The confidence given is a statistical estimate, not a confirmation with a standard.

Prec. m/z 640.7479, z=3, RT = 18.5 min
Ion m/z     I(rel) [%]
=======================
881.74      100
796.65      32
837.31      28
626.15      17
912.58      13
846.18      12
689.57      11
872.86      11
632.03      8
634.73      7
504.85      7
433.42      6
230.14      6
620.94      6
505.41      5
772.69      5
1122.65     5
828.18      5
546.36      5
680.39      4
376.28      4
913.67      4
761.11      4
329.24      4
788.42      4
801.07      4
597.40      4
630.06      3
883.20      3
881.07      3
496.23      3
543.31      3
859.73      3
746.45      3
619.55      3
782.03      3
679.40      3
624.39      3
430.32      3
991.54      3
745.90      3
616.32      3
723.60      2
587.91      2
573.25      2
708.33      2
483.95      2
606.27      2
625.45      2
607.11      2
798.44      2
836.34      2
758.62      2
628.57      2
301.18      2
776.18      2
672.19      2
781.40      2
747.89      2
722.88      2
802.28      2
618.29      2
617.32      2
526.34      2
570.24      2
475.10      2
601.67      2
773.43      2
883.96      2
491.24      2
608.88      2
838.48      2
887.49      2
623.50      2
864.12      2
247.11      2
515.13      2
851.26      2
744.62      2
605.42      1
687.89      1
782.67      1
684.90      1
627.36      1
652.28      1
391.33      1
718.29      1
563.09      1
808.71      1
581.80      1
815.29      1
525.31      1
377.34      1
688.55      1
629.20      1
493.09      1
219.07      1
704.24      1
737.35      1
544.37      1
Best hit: (tmt)-VTIHTARPGIVIGK(tmt), 0.99
Modified residues: a TMT 6/10/11-plex tag on the N-terminus and a TMT 6/10/11-plex tag on K14
Monoisotopic mass: 1919.2086 Da
Share of listed intensity explained: 25%
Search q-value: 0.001
Observed mass: 1919.222 Da
Order not shown by the fragments: T5-R7, P8-G9, I10-V11
Annotated peaks: y13^2+ = 796.65 | y7 = 912.58 | y11^2+ = 689.57 | b7^2+ = 504.85 | y2 = 433.42 | y10^2+ = 620.94 | y3 = 546.36 | b4 = 680.39 | y1 = 376.28 | y7 iso1 = 913.67 | b1 = 329.24 | b3 = 543.31 | b2 = 430.32 | b7-17 = 991.54 | y12^2+ = 745.90 | y5 = 758.62 | y1 iso1 = 377.34 | b3 iso1 = 544.37

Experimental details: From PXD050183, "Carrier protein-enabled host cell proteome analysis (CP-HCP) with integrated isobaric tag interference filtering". Organism(s): Escherichia coli. Experimental condition: strain: DH5-alpha; material: cell lysate digest; medium: LB broth. Peptides were produced with trypsin as the protease. Acquisition: CID on Orbitrap Fusion. The fragment scans are low resolution (about ±0.5 m/z).